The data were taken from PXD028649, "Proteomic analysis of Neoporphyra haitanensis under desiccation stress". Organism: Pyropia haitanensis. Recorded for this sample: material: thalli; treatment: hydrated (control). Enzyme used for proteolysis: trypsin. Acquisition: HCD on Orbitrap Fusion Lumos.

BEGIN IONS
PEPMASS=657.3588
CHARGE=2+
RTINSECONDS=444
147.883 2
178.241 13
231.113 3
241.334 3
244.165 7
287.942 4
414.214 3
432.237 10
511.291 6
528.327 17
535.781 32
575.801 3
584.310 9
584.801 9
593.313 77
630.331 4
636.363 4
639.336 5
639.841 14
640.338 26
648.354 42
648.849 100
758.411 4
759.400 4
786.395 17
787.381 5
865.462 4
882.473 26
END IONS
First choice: QFRPQEQRPK (prob. 0.90)
Elemental formula: C57H92N20O16 | Theoretical neutral mass: 1312.7000 Da | Matched intensity: 68% | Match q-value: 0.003 | Measured neutral mass: 1312.703 Da
Explained peaks: 244.17 (y2); 414.21 (int(EQR)); 432.24 (b3); 511.29 (y4-NH3); 528.33 (y4); 535.78 (b8++); 575.80 (b9-NH3++); 584.31 (b9++); 639.34 (b5-H2O); 640.34 (y5-NH3); 648.35 (prec-H2O++); 648.85 (prec-NH3++); 786.40 (b6); 865.46 (y7-NH3); 882.47 (y7)